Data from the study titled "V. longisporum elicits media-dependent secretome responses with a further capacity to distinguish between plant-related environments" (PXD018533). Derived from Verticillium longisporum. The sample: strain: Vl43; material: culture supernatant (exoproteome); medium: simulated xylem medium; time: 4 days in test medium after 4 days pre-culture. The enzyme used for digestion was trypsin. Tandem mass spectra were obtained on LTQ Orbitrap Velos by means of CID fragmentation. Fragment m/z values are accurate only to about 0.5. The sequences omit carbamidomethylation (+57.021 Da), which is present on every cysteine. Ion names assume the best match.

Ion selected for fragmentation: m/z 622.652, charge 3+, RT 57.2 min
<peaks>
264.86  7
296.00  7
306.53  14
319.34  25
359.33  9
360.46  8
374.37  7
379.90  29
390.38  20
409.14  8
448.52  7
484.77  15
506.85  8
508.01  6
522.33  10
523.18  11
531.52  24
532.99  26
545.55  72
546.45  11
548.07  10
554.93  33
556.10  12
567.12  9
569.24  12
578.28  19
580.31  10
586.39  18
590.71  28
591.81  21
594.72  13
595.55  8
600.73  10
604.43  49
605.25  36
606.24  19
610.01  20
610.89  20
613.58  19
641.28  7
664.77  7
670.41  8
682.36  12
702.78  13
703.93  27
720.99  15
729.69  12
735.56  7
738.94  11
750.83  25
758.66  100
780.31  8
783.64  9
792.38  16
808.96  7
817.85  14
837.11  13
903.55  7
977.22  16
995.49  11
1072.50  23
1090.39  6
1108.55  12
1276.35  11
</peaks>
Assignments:
- 319.34: y3
- 390.38: y4
- 590.71: y6
- 296.00: y6 2+
- 758.66: y8
- 379.90: y8 2+
- 522.33: y11 2+
- 995.49: b9
- 1108.55: b10
- 554.93: b10 2+
- 738.94: b14 2+
- 808.96: b16-H2O 2+
- 682.36: b13 2+ or a6
Rank 1: TYDGWSLATIPASIASGR (prob. 90%)
PTMs: none
Chemical formula: C83H128N22O27
Calculated monoisotopic mass: 1864.9319 Da
Share of listed intensity explained: 28%
Measured neutral mass: 1864.934 Da
Stretches of unproven order: T1-L7, A8-T9, P11-A12, S13-I14, S16-R18